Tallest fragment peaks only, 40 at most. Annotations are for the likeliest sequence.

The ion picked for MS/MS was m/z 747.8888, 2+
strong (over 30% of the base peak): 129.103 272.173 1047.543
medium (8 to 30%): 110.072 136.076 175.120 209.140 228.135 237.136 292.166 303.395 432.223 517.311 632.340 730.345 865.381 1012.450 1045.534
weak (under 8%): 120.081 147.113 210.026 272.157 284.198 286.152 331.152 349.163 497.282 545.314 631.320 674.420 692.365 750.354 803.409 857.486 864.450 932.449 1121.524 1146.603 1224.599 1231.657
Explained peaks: 175.12 = y(1)+ +R | 272.17 = y(2)+ +P | 631.32 = y(5)+ +PFD | 803.41 = y(7)+ +TA | 932.45 = y(8)+ +E | 1045.53 = y(9)+ +L | 692.37 = b(6)+ | 864.45 = b(8)+ +TA | 432.22 = b(4)-H2O+ | 545.31 = b(5)-H2O+ | 120.08 = imm. F | 136.08 = imm. Y
Candidates, best first:
1. SAYKLETAPFDPR, probability 0.99
Modified residues: none
Calculated mass: 1493.7514 Da
Error: +7.8 ppm
Share of listed intensity explained: 39%
Bonds covered: 6 of 12
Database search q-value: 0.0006
Measured neutral mass: 1493.763 Da
Cleavage: one end was not made by the enzyme

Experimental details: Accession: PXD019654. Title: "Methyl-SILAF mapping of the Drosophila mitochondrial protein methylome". The specimen is from Drosophila melanogaster. The protease used was trypsin. The fragmentation method was HCD.